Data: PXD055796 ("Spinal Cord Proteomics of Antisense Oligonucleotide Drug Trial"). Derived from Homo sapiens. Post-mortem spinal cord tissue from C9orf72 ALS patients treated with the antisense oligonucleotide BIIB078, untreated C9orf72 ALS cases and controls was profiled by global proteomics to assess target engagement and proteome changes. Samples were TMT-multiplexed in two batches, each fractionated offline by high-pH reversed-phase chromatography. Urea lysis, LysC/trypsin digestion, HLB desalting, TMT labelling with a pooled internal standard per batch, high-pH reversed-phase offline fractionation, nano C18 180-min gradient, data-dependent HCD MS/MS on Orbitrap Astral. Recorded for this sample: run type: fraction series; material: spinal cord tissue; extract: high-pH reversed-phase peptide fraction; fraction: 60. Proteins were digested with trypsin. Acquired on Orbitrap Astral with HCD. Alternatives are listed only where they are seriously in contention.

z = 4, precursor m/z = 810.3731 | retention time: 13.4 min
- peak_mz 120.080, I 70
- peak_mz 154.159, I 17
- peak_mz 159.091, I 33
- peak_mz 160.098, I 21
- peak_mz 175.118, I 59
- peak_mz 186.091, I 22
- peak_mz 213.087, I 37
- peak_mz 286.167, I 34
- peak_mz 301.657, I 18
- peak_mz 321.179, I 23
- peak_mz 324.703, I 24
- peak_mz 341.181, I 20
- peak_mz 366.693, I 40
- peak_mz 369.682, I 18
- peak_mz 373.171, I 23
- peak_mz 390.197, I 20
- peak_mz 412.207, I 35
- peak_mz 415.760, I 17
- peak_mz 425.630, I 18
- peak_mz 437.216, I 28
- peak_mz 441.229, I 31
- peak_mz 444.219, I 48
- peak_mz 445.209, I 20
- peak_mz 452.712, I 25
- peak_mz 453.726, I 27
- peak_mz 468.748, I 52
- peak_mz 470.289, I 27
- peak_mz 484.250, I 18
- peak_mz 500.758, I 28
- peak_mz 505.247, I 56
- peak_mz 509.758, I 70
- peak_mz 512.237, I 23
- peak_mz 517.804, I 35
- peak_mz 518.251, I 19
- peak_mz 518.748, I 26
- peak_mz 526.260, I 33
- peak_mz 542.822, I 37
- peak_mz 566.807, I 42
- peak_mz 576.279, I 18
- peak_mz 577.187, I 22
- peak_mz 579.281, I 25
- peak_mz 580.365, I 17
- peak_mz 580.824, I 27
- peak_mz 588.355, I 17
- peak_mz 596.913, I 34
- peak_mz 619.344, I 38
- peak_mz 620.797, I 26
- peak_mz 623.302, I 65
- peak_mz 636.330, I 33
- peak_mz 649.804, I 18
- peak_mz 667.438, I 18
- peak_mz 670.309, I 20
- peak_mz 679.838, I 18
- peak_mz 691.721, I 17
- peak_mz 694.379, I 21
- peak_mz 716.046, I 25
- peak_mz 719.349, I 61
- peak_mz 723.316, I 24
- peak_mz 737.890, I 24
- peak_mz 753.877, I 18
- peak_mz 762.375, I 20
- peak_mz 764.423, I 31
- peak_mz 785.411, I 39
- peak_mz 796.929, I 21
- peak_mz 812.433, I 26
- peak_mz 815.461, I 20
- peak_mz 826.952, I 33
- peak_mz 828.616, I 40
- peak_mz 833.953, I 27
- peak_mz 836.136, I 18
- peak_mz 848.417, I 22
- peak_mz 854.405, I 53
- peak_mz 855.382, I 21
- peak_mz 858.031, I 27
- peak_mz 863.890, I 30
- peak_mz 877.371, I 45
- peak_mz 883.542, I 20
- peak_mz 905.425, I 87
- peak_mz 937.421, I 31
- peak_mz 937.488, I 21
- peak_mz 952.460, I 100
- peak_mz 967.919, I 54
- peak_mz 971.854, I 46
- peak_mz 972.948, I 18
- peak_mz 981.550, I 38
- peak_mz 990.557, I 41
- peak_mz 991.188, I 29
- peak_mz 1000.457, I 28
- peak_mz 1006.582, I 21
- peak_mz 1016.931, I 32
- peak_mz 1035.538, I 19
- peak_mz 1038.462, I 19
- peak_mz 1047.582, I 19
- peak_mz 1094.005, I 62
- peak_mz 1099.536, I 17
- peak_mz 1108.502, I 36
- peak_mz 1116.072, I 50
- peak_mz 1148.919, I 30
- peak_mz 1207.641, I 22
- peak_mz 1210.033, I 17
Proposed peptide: [TMTpro]-MC[Carbamidomethyl]INTEWGAFGDDGSLEDIRTEFDR (very likely, 90%)
PTMs: a TMTpro tag on the N-terminus and carbamidomethylation on C2
Formula: C132[13C]7H209N35[15N]2O48S2
Monoisotopic mass: 3237.4668 Da
Precursor error: -1.1 ppm
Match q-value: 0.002
Organism: Homo sapiens
Precursor neutral mass: 3237.463 Da
Fragment annotation: 120.080 imm F, 159.091 imm W, 175.118 y1, 412.207 y6++, 437.216 y3, 468.748 y7++, 518.251 y13+++, 526.260 y8++, 719.349 y12++, 1000.457 y18++